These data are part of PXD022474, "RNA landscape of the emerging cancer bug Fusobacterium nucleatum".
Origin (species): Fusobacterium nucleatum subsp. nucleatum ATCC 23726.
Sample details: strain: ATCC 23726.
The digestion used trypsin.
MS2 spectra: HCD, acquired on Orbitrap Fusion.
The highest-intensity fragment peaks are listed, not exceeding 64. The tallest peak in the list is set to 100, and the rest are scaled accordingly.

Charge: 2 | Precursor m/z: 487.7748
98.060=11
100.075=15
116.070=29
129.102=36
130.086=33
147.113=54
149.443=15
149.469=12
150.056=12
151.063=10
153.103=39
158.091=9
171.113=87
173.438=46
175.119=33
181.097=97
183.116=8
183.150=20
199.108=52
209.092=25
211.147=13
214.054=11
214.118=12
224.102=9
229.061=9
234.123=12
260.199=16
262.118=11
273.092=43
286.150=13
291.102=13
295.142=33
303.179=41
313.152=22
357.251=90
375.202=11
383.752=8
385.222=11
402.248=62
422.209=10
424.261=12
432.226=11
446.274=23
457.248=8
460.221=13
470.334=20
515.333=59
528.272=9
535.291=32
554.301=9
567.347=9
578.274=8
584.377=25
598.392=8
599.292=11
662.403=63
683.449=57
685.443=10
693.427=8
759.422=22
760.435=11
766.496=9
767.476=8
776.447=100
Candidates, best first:
1. [Delta:H(2)C(2)]-ATNFLVGAR (fairly high, 90%)
PTMs: an acetaldehyde adduct on the N-terminus | Theoretical neutral mass: 973.5345 Da | Precursor error: +0.5 ppm | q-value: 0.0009 | From protein: Autotransporter beta-domain protein (HMPREF0397_2106, D5RFX1) | Residues: 284-292 | Taxon: Fusobacterium nucleatum | Measured neutral mass: 973.535 Da | Order not fixed by the main ion series: G7-A8
Interpreted peaks:
98.060=11 <b1>
100.075=15 <none>
116.070=29 <none>
129.102=36 <none>
130.086=33 <none>
147.113=54 <none>
149.443=15 <none>
149.469=12 <none>
150.056=12 <none>
151.063=10 <none>
153.103=39 <none>
158.091=9 <y1-NH3>
171.113=87 <a2>
173.438=46 <none>
175.119=33 <y1>
181.097=97 <b2-H2O>
183.116=8 <none>
183.150=20 <none>
199.108=52 <b2>
209.092=25 <none>
211.147=13 <none>
214.054=11 <none>
214.118=12 <none>
224.102=9 <none>
229.061=9 <none>
234.123=12 <int(NF-CO)>
260.199=16 <none>
262.118=11 <int(NF)>
273.092=43 <none>
286.150=13 <y3-NH3>
291.102=13 <none>
295.142=33 <b3-H2O>
303.179=41 <y3>
313.152=22 <b3>
357.251=90 <none>
375.202=11 <int(NFL)>
383.752=8 <none>
385.222=11 <y4-NH3>
402.248=62 <y4>
422.209=10 <none>
424.261=12 <none>
432.226=11 <a4>
446.274=23 <none>
457.248=8 <none>
460.221=13 <b4>
470.334=20 <none>
515.333=59 <y5>
528.272=9 <none>
535.291=32 <none>
554.301=9 <none>
567.347=9 <none>
578.274=8 <none>
584.377=25 <none>
598.392=8 <none>
599.292=11 <none>
662.403=63 <y6>
683.449=57 <none>
685.443=10 <none>
693.427=8 <none>
759.422=22 <y7-NH3>
760.435=11 <none>
766.496=9 <none>
767.476=8 <none>
776.447=100 <y7>